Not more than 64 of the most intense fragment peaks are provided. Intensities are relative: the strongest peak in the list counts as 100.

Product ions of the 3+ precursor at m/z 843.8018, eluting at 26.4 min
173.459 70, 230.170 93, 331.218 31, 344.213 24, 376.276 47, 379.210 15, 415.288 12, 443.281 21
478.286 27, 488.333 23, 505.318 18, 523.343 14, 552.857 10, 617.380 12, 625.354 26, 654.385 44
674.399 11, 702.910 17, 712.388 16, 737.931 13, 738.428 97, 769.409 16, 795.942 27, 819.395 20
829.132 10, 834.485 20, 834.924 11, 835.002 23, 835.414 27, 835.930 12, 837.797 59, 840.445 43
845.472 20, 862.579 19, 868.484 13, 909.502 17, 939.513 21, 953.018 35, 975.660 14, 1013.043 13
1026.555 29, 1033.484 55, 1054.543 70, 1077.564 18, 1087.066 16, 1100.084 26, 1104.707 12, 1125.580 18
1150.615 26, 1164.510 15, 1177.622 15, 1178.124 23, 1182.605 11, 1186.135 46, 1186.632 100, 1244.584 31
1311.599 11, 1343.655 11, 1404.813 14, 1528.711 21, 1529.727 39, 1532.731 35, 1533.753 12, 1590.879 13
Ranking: {"[+229.1629]-TFFSQVDAGNEELK[+229.1629]EK[+229.1629]": "high"}
Modified residues: a TMT 6/10/11-plex tag on the N-terminus, a TMT 6/10/11-plex tag on K14 and a TMT 6/10/11-plex tag on K16
Elemental formula: C105[13C]12H184N23[15N]3O35
Theoretical neutral mass: 2528.3731 Da
Precursor error: +4.1 ppm
Matched intensity: 53%
Bond coverage: 15 of 15
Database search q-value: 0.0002
Neutral mass: 2528.384 Da
Order not shown by the fragments: none
Labelled peaks: {"376.28": "y1", "505.32": "y2", "862.58": "y3", "975.66": "y4", "488.33": "y4++", "1104.71": "y5", "552.86": "y5++", "617.38": "y6++", "674.40": "y7++", "1404.81": "y8", "702.91": "y8++", "738.43": "y9++", "1590.88": "y10", "795.94": "y10++", "845.47": "y11++", "909.50": "y12++", "953.02": "y13++", "1026.56": "y14++", "1100.08": "y15++", "331.22": "b1", "478.29": "b2", "625.35": "b3", "712.39": "b4", "840.45": "b5", "939.51": "b6", "1054.54": "b7", "1125.58": "b8", "1182.61": "b9", "1013.04": "b14++", "1077.56": "b15++", "837.80": "precursor-H2O+++", "230.17": "tag ion"}
Probably co-isolated: [+229.1629]-NVSC[+57.0215]EVDMFK[+229.1629], 2+, precursor 843.94. Ions: b2 443.28, y2 523.34, y3 654.39, y4 769.41, y5 868.48, b7 1033.48, y8 1244.58, b9 1311.60, y9 1343.66

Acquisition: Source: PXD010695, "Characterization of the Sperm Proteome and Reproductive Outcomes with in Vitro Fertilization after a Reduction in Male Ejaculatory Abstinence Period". The analysed material came from Homo sapiens. Experimental condition: material: sperm from semen; clinical group: normal. Digestion enzyme: trypsin. The peptide ions were fragmented by HCD; the mass spectrometer was Orbitrap Fusion.